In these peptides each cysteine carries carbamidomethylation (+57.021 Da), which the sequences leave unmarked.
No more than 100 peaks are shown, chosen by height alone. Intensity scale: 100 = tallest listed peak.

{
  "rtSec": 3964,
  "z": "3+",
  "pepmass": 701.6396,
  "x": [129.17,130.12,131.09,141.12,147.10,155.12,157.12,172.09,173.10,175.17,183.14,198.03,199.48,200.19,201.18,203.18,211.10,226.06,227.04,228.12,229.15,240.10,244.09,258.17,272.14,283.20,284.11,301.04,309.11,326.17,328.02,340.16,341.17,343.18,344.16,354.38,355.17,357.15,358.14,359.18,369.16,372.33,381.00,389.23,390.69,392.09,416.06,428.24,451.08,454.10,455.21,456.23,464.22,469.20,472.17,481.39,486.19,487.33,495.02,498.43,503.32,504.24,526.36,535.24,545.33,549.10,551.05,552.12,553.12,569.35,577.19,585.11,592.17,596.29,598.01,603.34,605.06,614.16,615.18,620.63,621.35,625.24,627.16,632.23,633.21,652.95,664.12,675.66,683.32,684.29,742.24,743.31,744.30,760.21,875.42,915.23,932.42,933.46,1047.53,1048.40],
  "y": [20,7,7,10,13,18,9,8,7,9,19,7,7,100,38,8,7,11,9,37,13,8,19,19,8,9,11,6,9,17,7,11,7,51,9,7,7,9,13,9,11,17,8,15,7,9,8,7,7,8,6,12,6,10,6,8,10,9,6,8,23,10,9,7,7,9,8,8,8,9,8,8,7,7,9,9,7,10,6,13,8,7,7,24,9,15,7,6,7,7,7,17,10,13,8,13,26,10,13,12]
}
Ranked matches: {"NIDIEGNGNEDGDQENNQK": "very strong, 99%"}
Share of listed intensity explained: 38%; Cleavages seen: 11 of 18; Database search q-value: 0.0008; Protein's organism: Saccharomyces cerevisiae; Measured neutral mass: 2101.897 Da; Residues the ladder does not order: N1-I2, E5-N9, D13-Q14, N17-Q18
Annotation:
y1 147.10
a2 200.19
b2-NH3 211.10
b2 228.12
y2-NH3 258.17
b3-NH3 326.17
b3 343.18
y3 389.23
a4 428.24
b4 456.23
b9++ 464.22
y4-NH3 486.19
y4 503.32
y4 isotope 504.24
y5 632.23
y5 isotope 633.21
y6-NH3 743.31
y6-NH3 isotope 744.30
y7 875.42
y8 932.42
y8 isotope 933.46
y9 1047.53

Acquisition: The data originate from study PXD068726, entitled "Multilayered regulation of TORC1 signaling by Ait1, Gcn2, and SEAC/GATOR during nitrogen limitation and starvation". Sample origin: Saccharomyces cerevisiae. Proteins were subjected to digestion with trypsin. Which instrument? Orbitrap Fusion Lumos. Expect fragment mass errors of up to 0.5 m/z.